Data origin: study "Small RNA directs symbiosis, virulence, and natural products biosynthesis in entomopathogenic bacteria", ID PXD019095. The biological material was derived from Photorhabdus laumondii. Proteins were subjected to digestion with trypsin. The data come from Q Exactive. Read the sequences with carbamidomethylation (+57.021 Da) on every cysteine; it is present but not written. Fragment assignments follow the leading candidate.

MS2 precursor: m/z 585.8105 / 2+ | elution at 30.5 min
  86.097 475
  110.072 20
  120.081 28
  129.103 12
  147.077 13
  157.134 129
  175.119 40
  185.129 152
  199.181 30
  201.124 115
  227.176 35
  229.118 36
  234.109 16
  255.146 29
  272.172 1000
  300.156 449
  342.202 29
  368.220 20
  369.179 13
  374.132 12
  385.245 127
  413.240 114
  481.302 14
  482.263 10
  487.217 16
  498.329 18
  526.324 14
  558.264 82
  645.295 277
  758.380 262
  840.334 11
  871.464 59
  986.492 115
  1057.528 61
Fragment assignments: 272.172 = y2, 86.097 = immonium L/I, 300.156 = b3, 645.295 = y6, 758.380 = y7, 185.129 = b2, 157.134 = a2, 385.245 = a4, 201.124 = internal-LS, 986.492 = y9, 413.240 = b4, 558.264 = y5, 1057.528 = y10, 871.464 = y8, 175.119 = y1, 229.118 = internal-DI, 227.176 = internal-IL, 199.181 = internal-IL-CO, 255.146 = y2-NH3, 342.202 = internal-DIL, 498.329 = a5, 526.324 = b5, 374.132 = internal-SGND
Proposed peptide: IADILSGNDPR
Conf.: high, 99%
Could also be: nothing close
PTMs: none | Calculated monoisotopic mass: 1169.6041 Da | Precursor error: +2.0 ppm | Explained intensity: 95% | Bonds covered: 8 of 10 | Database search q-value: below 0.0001 | Protein: Phospho-2-dehydro-3-deoxyheptonate aldolase (GPY51_01940, A0A6L9JFW6)